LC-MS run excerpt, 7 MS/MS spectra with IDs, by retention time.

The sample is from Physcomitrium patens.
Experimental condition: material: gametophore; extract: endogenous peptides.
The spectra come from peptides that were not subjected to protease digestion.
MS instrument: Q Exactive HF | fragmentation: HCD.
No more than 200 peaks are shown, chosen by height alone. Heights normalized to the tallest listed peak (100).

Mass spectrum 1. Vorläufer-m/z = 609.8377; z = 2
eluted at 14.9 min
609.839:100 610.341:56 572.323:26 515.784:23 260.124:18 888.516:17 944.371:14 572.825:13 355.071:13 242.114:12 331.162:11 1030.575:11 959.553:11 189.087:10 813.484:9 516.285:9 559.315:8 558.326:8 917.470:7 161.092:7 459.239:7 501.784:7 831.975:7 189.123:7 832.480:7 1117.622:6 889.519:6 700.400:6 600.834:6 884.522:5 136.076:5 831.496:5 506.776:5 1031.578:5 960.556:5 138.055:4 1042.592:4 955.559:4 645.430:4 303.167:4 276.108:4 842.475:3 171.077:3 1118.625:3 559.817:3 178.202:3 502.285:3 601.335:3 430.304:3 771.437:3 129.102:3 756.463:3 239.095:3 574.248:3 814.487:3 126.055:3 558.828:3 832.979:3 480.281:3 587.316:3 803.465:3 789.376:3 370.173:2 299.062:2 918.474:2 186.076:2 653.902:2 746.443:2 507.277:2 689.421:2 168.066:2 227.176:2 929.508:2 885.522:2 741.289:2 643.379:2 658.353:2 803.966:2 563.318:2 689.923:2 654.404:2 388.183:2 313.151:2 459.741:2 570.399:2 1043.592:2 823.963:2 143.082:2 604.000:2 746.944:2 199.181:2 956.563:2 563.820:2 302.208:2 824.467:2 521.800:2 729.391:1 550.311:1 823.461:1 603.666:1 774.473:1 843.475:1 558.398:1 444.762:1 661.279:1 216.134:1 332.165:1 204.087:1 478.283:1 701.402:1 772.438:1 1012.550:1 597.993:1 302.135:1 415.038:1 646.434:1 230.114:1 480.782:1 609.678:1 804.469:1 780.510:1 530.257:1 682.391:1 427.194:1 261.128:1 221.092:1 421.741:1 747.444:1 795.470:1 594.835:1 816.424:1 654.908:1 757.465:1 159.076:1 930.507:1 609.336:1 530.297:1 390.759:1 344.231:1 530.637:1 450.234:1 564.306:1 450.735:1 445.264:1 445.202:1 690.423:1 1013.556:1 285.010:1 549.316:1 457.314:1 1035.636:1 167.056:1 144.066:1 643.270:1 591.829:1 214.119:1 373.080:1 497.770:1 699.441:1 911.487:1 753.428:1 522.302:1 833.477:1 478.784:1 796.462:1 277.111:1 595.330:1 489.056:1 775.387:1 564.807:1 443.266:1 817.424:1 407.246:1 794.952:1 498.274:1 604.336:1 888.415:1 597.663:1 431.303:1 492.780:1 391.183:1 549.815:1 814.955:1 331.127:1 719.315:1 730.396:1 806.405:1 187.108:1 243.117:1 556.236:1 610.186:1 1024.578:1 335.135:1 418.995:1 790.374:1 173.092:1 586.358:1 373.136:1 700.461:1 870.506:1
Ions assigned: 189.123 [y2 +VA], 888.516 [y10], 444.762 [y10^2], 959.553 [y11 +A], 480.281 [y11^2], 159.076 [b2 +GT], 260.124 [b3 +T], 331.162 [b4 +A], 530.297 [b6 +AK], 658.353 [b8 +AG], 816.424 [b10 +TG], 929.508 [b11 +L], 515.784 [b12^2 +T], 870.506 [y10-18], 1042.592 [y12-18], 521.800 [y12-18^2], 572.323 [y13-18^2], 242.114 [b3-18], 313.151 [b4-18], 1012.550 [b12-18], 506.776 [b12-18^2], 303.167 [a4], 600.834 [parent-18^2], 609.839 [parent^2], 230.114 [internal AGT], 243.117 [b3-18 iso1], 261.128 [b3 iso1], 332.165 [b4 iso1], 445.264 [y10^2 iso1], 480.782 [y11^2 iso1], 507.277 [b12-18^2 iso1], 516.285 [b12^2 iso1], 522.302 [y12-18^2 iso1], 572.825 [y13-18^2 iso1], 601.335 [parent-18^2 iso1], 610.341 [parent^2 iso1], 817.424 [b10 iso1], 889.519 [y10 iso1], 930.507 [b11 iso1], 960.556 [y11 iso1], 1013.556 [b12-18 iso1], 1043.592 [y12-18 iso1]
ID: GTTAAKAGTGLTVA (0.98)
PTMs: none | Elemental formula: C51H91N15O19 | Matched intensity: 52% | Backbone bonds with an ion: 8 of 13 | Measured neutral mass: 1217.661 Da

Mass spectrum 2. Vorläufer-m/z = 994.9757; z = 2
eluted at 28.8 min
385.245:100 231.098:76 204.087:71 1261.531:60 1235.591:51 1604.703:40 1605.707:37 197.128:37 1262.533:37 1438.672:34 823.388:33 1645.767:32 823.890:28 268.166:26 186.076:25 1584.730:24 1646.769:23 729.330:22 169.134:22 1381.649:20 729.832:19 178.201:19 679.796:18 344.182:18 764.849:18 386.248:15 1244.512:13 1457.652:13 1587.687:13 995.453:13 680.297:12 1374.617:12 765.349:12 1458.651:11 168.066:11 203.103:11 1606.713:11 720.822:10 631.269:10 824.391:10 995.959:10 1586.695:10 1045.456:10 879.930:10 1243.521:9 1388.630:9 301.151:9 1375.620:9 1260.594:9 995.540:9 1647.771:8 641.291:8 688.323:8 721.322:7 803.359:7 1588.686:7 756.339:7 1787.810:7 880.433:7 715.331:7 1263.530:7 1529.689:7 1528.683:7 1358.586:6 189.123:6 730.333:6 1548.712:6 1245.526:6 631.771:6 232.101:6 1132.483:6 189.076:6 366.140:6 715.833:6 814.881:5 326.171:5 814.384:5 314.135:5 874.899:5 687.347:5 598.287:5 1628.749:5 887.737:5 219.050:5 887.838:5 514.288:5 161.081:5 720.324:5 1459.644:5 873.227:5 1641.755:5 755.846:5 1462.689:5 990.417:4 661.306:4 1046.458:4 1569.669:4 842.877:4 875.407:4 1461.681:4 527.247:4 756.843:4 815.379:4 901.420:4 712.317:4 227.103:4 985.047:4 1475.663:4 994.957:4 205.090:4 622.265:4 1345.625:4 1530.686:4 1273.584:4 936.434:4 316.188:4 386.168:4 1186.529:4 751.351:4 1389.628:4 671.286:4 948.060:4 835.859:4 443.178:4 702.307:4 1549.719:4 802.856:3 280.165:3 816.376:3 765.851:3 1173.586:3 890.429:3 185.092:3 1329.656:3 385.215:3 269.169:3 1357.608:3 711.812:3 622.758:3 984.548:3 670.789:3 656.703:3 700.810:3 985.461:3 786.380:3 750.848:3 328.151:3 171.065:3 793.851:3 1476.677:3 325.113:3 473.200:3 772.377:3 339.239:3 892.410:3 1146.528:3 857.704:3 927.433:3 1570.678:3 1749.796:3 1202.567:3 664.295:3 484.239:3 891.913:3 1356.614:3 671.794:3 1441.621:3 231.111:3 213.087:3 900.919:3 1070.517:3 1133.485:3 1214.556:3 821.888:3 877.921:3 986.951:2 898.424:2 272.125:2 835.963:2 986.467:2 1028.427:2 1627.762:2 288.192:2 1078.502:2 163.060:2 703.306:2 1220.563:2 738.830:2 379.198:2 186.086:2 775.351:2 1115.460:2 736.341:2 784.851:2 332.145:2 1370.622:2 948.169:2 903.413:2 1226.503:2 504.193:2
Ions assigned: 189.123 [y2 +AV], 288.192 [y3 +V], 385.245 [y4 +P], 514.288 [y5 +E], 1173.586 [y11], 1461.681 [y14 +SNS], 1548.712 [y15 +S], 1645.767 [y16 +P], 823.388 [y16^2], 879.930 [y17^2 +I], 231.098 [b2 +TE], 344.182 [b3 +I], 903.413 [b9], 1146.528 [b11 +KD], 1388.630 [b13 +NQ], 1475.663 [b14 +S], 1604.703 [b15 +E], 802.856 [b15^2], 900.919 [b17^2 +PV], 936.434 [b18^2 +A], 1627.762 [y16-18], 1628.749 [y16-17], 814.384 [y16-18^2], 213.087 [b2-18], 326.171 [b3-18], 712.317 [b7-17], 1370.622 [b13-18], 1457.652 [b14-18], 1586.695 [b15-18], 1587.687 [b15-17], 793.851 [b15-18^2], 842.877 [b16-17^2], 891.913 [b17-18^2], 927.433 [b18-18^2], 203.103 [a2], 316.188 [a3], 875.407 [a9], 268.166 [internal PVA], 272.125 [internal PSS], 314.135 [internal SEP], 386.168 [internal PSSN], 473.200 [internal PSSNS], 232.101 [b2 iso1], 269.169 [internal PVA iso1], 386.248 [y4 iso1], 814.881 [y16-18^2 iso1], 815.379 [y16-18^2 iso2], 823.890 [y16^2 iso1], 824.391 [y16^2 iso2], 880.433 [y17^2 iso1], 892.410 [b17-18^2 iso1], 901.420 [b17^2 iso1], 1389.628 [b13 iso1], 1458.651 [b14-18 iso1], 1459.644 [b14-18 iso2], 1462.689 [y14 iso1], 1476.677 [b14 iso1], 1549.719 [y15 iso1], 1588.686 [b15-17 iso1], 1605.707 [b15 iso1], 1606.713 [b15 iso2], 1646.769 [y16 iso1], 1647.771 [y16 iso2]
ID: TEIPSSNSSKDNQSEPVAV (0.99)
PTMs: none | Elemental formula: C81H133N23O35 | Matched intensity: 40% | Backbone bonds with an ion: 13 of 18 | Measured neutral mass: 1987.937 Da

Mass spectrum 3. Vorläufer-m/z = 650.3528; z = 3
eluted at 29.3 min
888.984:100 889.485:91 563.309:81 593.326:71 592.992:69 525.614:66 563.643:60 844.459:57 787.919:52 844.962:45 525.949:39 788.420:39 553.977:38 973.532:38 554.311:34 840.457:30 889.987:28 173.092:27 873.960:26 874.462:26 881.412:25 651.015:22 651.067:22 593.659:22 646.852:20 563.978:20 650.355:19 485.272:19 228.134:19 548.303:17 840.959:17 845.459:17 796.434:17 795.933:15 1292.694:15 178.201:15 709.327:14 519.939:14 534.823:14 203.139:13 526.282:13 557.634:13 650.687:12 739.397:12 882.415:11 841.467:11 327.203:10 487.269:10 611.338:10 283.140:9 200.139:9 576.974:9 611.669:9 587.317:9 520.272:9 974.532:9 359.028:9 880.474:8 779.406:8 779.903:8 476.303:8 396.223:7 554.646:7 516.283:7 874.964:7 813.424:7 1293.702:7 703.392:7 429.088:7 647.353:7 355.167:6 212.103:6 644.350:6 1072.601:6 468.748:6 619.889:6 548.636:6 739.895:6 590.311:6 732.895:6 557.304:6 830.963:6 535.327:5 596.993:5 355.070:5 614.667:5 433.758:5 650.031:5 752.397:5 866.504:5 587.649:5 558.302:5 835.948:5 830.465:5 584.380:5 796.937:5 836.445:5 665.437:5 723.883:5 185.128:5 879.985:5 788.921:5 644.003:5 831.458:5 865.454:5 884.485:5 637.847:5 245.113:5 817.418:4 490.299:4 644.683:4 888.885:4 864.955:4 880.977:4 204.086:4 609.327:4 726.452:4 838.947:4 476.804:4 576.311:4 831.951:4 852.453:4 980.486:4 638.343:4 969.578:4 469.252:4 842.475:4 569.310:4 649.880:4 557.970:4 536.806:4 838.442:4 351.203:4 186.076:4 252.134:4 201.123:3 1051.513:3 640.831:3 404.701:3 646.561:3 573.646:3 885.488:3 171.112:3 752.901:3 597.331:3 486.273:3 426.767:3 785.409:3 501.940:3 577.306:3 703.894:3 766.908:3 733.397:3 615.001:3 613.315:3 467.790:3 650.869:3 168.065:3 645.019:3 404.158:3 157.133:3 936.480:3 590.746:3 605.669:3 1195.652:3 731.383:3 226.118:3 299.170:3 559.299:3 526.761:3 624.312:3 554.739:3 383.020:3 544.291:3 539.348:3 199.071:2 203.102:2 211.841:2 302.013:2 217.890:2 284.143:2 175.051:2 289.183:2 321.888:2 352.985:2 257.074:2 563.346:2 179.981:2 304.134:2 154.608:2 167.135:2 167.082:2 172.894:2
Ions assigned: 203.139 [y2 +IA], 485.272 [y5 +PNA], 726.452 [y7 +KI], 969.578 [y9 +KD], 534.823 [y10^2 +V], 840.457 [y15^2], 888.984 [y16^2 +P], 592.992 [y16^3], 173.092 [b2 +AT], 881.412 [b8], 980.486 [b9 +V], 732.895 [b13^2], 838.442 [b15^2 +PN], 873.960 [b16^2 +A], 185.128 [y2-18], 879.985 [y16-18^2], 880.474 [y16-17^2], 252.134 [b3-18], 723.883 [b13-18^2], 864.955 [b16-18^2], 644.350 [parent-18^3], 650.355 [parent^3], 283.140 [internal PNA], 299.170 [internal NAI], 396.223 [internal IPNA], 709.327 [internal PPNRED], 284.143 [internal PNA iso1], 486.273 [y5 iso1], 535.327 [y10^2 iso1], 593.326 [y16^3 iso1], 593.659 [y16^3 iso2], 644.683 [parent-18^3 iso1], 645.019 [parent-18^3 iso2], 650.687 [parent^3 iso1], 651.015 [parent^3 iso2], 733.397 [b13^2 iso1], 838.947 [b15^2 iso1], 840.959 [y15^2 iso1], 841.467 [y15^2 iso2], 865.454 [b16-18^2 iso1], 874.462 [b16^2 iso1], 874.964 [b16^2 iso2], 880.977 [y16-17^2 iso1], 882.415 [b8 iso1], 889.485 [y16^2 iso1], 889.987 [y16^2 iso2]
ID: ATPPNREDVKDKIPNAIA (0.90)
PTMs: none | Elemental formula: C84H141N25O28 | Matched intensity: 37% | Backbone bonds with an ion: 8 of 17 | Measured neutral mass: 1948.037 Da

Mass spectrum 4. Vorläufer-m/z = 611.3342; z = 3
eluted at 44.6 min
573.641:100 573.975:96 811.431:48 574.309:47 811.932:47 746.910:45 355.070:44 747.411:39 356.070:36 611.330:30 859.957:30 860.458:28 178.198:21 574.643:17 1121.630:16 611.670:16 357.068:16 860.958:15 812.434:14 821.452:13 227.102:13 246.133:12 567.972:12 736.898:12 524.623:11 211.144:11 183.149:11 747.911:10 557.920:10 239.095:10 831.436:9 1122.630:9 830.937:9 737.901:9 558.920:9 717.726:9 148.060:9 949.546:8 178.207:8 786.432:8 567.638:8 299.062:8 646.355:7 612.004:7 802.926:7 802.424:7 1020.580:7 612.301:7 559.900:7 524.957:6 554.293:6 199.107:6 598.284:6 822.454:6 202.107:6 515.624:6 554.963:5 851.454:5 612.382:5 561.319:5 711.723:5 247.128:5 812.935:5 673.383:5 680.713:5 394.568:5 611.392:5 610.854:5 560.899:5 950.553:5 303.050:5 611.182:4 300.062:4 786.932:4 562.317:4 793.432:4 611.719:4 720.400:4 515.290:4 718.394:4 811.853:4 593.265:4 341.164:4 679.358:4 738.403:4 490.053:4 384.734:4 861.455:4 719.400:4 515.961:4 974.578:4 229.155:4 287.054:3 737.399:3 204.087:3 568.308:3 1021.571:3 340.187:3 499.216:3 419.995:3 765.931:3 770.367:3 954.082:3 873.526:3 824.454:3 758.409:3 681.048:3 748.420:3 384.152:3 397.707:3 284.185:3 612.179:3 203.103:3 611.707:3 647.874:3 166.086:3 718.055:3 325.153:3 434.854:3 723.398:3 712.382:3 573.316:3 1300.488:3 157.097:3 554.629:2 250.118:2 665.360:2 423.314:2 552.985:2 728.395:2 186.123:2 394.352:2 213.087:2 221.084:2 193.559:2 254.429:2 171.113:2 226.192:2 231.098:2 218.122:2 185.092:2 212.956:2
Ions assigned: 148.060 [y1 +E], 247.128 [y2 +V], 720.400 [y6], 821.452 [y7 +T], 949.546 [y8 +K], 1020.580 [y9 +A], 1121.630 [y10 +T], 561.319 [y10^2], 718.394 [y14^2], 746.910 [y15^2 +G], 811.431 [y16^2 +E], 859.957 [y17^2 +P], 573.641 [y17^3], 211.144 [b2 +LP], 340.187 [b3 +E], 736.898 [b15^2], 793.432 [b16^2 +L], 802.424 [y16-18^2], 183.149 [a2], 611.330 [parent^3], 499.216 [internal PEGGSA], 573.975 [y17^3 iso1], 574.309 [y17^3 iso2], 574.643 [y17^3 iso3], 611.670 [parent^3 iso1], 612.004 [parent^3 iso2], 737.399 [b15^2 iso1], 747.411 [y15^2 iso1], 747.911 [y15^2 iso2], 748.420 [y15^2 iso3], 802.926 [y16-18^2 iso1], 811.932 [y16^2 iso1], 812.434 [y16^2 iso2], 812.935 [y16^2 iso3], 822.454 [y7 iso1], 860.458 [y17^2 iso1], 860.958 [y17^2 iso2], 861.455 [y17^2 iso3], 950.553 [y8 iso1], 1122.630 [y10 iso1]
ID: LPEGGSAVTAKTRFGLVE (0.99)
PTMs: none | Elemental formula: C81H134N22O26 | Matched intensity: 57% | Backbone bonds with an ion: 12 of 17 | Measured neutral mass: 1830.981 Da

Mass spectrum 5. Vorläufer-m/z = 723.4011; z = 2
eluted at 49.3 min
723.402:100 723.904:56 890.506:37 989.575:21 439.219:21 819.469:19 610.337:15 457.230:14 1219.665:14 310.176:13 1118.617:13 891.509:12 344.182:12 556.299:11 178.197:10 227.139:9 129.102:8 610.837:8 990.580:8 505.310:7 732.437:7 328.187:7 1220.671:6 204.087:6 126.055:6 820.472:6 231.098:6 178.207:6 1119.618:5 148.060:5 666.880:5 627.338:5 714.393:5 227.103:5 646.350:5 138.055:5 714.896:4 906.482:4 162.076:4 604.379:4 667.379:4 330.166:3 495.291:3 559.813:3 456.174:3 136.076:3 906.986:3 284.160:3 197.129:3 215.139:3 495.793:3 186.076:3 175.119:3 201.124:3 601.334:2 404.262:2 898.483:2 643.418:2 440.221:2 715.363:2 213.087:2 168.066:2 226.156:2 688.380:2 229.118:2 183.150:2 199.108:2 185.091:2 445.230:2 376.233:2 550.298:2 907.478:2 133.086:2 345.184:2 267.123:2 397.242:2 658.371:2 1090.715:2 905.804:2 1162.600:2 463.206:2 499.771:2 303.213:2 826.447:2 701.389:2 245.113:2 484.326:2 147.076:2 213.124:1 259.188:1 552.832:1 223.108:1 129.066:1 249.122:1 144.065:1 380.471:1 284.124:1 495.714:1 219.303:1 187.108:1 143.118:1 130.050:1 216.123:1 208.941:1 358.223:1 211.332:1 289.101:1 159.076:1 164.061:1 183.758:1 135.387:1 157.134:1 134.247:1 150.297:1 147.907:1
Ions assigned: 175.119 [y1 +R], 303.213 [y2 +K], 404.262 [y3 +T], 505.310 [y4 +T], 604.379 [y5 +V], 732.437 [y6 +Q], 819.469 [y7 +S], 890.506 [y8 +A], 989.575 [y9 +V], 495.291 [y9^2], 1118.617 [y10 +E], 559.813 [y10^2], 1219.665 [y11 +T], 610.337 [y11^2], 666.880 [y12^2 +I], 227.139 [b2 +[Acetyl]-AI], 328.187 [b3 +T], 457.230 [b4 +E], 556.299 [b5 +V], 627.338 [b6 +A], 601.334 [y11-18^2], 658.371 [y12-17^2], 310.176 [b3-18], 439.219 [b4-18], 714.393 [parent-18^2], 723.402 [parent^2], 159.076 [internal AS], 197.129 [internal IT-18], 201.124 [internal VT], 213.087 [internal TE-18], 215.139 [internal IT], 229.118 [internal EV], 231.098 [internal TE], 330.166 [internal TEV], 344.182 [internal ITE], 345.184 [internal ITE iso1], 440.221 [b4-18 iso1], 495.793 [y9^2 iso1], 610.837 [y11^2 iso1], 667.379 [y12^2 iso1], 714.896 [parent-18^2 iso1], 723.904 [parent^2 iso1], 820.472 [y7 iso1], 891.509 [y8 iso1], 990.580 [y9 iso1], 1119.618 [y10 iso1], 1220.671 [y11 iso1]
ID: [Acetyl]-AITEVASQVTTKR (0.99)
PTMs: acetylation on the N-terminus | Elemental formula: C61H108N18O22 | Matched intensity: 76% | Backbone bonds with an ion: 12 of 12 | Measured neutral mass: 1444.788 Da

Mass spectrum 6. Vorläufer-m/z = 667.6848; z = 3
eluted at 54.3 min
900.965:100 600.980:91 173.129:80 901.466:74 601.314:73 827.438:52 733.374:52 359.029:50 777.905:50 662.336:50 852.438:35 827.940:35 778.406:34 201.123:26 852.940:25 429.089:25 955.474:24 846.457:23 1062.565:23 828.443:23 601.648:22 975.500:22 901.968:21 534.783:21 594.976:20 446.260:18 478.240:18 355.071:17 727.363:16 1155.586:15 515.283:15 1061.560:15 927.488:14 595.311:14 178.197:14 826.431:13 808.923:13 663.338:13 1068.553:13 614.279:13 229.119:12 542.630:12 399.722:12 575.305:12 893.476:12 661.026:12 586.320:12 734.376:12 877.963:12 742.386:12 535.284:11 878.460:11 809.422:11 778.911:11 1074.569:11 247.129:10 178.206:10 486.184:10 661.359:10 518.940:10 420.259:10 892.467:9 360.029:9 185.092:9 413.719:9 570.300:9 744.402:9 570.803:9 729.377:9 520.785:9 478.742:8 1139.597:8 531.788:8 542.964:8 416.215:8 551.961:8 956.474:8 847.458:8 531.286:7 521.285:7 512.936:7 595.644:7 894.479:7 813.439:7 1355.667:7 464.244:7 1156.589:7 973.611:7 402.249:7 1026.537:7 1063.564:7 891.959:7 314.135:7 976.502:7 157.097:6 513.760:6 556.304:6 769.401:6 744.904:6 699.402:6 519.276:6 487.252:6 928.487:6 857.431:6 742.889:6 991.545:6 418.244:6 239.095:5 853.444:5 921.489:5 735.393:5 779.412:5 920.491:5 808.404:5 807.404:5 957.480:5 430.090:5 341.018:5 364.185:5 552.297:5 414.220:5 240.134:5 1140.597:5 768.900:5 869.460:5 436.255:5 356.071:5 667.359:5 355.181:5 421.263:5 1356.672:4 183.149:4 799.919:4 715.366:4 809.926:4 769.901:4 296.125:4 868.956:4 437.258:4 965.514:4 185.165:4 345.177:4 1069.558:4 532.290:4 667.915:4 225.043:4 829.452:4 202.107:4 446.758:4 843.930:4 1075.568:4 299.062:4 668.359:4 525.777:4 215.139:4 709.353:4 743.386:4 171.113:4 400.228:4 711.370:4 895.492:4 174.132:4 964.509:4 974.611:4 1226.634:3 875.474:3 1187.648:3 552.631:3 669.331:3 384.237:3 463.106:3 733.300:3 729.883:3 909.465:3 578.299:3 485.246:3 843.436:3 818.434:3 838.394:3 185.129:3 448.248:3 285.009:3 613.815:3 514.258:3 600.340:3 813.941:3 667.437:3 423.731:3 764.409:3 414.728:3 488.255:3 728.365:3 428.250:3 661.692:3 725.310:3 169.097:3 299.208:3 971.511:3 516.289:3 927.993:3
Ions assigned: 247.129 [y2 +VE], 446.260 [y4 +KA], 575.305 [y5 +E], 662.336 [y6 +S], 733.374 [y7 +A], 846.457 [y8 +L], 423.731 [y8^2], 975.500 [y9 +E], 1074.569 [y10 +V], 1187.648 [y11 +I], 744.402 [y14^2 +GDK], 808.923 [y15^2 +E], 852.438 [y16^2 +S], 900.965 [y17^2 +P], 600.980 [y17^3], 201.123 [b2 +SL], 927.488 [b9], 464.244 [b9^2], 1155.586 [b11 +VE], 578.299 [b11^2], 877.963 [b17^2], 229.119 [y2-18], 428.250 [y4-18], 715.366 [y7-18], 414.728 [y8-18^2], 735.393 [y14-18^2], 799.919 [y15-18^2], 843.436 [y16-18^2], 843.930 [y16-17^2], 891.959 [y17-18^2], 909.465 [b9-18], 868.956 [b17-18^2], 173.129 [a2], 296.125 [internal PSE-18], 299.208 [internal KAV], 314.135 [internal PSE], 345.177 [internal SEK], 416.215 [internal ASEK], 486.184 [internal PSEGD], 614.279 [internal PSEGDK], 174.132 [a2 iso1], 601.314 [y17^3 iso1], 601.648 [y17^3 iso2], 663.338 [y6 iso1], 734.376 [y7 iso1], 744.904 [y14^2 iso1], 809.422 [y15^2 iso1], 809.926 [y15^2 iso2], 847.458 [y8 iso1], 852.940 [y16^2 iso1], 853.444 [y16^2 iso2], 869.460 [b17-18^2 iso1], 878.460 [b17^2 iso1], 892.467 [y17-18^2 iso1], 901.466 [y17^2 iso1], 901.968 [y17^2 iso2], 928.487 [b9 iso1], 976.502 [y9 iso1], 1075.568 [y10 iso1], 1156.589 [b11 iso1]
ID: SLPSEGDKIVELASEKAVE (0.99)
PTMs: none | Elemental formula: C86H145N21O33 | Matched intensity: 47% | Backbone bonds with an ion: 13 of 18 | Measured neutral mass: 2000.033 Da

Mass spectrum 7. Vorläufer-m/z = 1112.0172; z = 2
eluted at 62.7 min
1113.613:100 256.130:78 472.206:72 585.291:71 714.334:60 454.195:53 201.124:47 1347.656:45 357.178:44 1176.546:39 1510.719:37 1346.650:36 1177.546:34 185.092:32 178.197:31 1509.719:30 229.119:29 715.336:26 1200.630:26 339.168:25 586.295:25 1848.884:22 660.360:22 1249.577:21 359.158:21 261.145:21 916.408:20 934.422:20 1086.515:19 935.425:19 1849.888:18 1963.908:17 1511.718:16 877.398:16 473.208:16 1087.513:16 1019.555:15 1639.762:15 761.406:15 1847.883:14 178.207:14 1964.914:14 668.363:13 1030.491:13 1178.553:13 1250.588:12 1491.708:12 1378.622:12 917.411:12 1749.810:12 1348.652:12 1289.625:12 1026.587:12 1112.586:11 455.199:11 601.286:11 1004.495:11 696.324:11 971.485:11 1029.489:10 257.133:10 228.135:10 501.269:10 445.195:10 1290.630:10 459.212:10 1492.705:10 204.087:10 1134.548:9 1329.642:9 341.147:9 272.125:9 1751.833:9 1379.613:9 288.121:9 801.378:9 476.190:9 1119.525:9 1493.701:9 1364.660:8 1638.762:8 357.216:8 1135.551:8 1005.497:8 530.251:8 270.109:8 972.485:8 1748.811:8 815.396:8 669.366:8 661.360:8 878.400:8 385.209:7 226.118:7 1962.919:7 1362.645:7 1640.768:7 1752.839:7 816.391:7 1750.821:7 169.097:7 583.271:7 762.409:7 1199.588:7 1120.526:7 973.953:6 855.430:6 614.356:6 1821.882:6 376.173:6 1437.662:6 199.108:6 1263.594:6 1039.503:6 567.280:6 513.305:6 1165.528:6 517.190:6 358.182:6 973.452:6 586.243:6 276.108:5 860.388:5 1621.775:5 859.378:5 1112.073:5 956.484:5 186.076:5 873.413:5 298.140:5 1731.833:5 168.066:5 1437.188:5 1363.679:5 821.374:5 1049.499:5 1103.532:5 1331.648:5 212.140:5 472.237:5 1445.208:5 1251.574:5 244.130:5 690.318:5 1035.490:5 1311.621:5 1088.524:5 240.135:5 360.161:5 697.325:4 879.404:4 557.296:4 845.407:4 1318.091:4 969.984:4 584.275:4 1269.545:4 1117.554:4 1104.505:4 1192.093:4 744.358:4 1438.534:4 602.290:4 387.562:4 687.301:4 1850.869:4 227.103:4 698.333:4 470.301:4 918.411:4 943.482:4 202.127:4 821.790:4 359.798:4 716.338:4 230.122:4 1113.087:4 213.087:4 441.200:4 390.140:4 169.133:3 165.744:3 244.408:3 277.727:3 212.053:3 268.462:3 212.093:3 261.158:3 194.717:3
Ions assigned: 261.145 [y2 +IE], 376.173 [y3 +D], 660.360 [y6 +KGV], 761.406 [y7 +T], 1004.495 [y9 +NE], 1119.525 [y10 +D], 1176.546 [y11 +G], 1289.625 [y12 +L], 1346.650 [y13 +G], 1509.719 [y14 +Y], 1638.762 [y15 +E], 1751.833 [y16 +L], 185.092 [b2 +[Acetyl]-AA], 256.130 [b3 +A], 357.178 [b4 +T], 472.206 [b5 +D], 585.291 [b6 +L], 714.334 [b7 +E], 877.398 [b8 +Y], 934.422 [b9 +G], 1748.811 [b17], 1847.883 [b18 +V], 1962.919 [b19 +D], 873.413 [y8-17], 1329.642 [y13-17], 1491.708 [y14-18], 1848.884 [y17-18], 339.168 [b4-18], 454.195 [b5-18], 567.280 [b6-18], 696.324 [b7-18], 859.378 [b8-18], 916.408 [b9-18], 1029.489 [b10-18], 1086.515 [b11-18], 973.452 [b19-17^2], 228.135 [a3], 557.296 [a6], 201.124 [internal DL-28], 226.118 [internal AAT-18], 229.119 [internal DL], 244.130 [internal AAT], 270.109 [internal ATD-18], 272.125 [internal GVD], 288.121 [internal ATD], 359.158 [internal AATD], 385.209 [internal GVDI], 459.212 [internal TDLE], 202.127 [internal DL-28 iso1], 230.122 [internal DL iso1], 257.133 [b3 iso1], 358.182 [b4 iso1], 360.161 [internal AATD iso1], 455.199 [b5-18 iso1], 473.208 [b5 iso1], 586.295 [b6 iso1], 661.360 [y6 iso1], 697.325 [b7-18 iso1], 698.333 [b7-18 iso2], 715.336 [b7 iso1], 716.338 [b7 iso2], 762.409 [y7 iso1], 860.388 [b8-18 iso1], 878.400 [b8 iso1], 879.404 [b8 iso2], 917.411 [b9-18 iso1], 918.411 [b9-18 iso2], 935.425 [b9 iso1], 973.953 [b19-17^2 iso1], 1005.497 [y9 iso1], 1030.491 [b10-18 iso1], 1087.513 [b11-18 iso1], 1088.524 [b11-18 iso2], 1120.526 [y10 iso1], 1177.546 [y11 iso1], 1178.553 [y11 iso2], 1290.630 [y12 iso1], 1347.656 [y13 iso1], 1348.652 [y13 iso2], 1492.705 [y14-18 iso1], 1493.701 [y14-18 iso2], 1510.719 [y14 iso1], 1511.718 [y14 iso2], 1639.762 [y15 iso1], 1640.768 [y15 iso2], 1749.810 [b17 iso1], 1750.821 [b17 iso2], 1752.839 [y16 iso1], 1849.888 [y17-18 iso1]
ID: [Acetyl]-AAATDLEYGLGDNETKGVDIE (0.99)
PTMs: acetylation on the N-terminus | Elemental formula: C94H147N23O39 | Matched intensity: 66% | Backbone bonds with an ion: 16 of 20 | Measured neutral mass: 2222.020 Da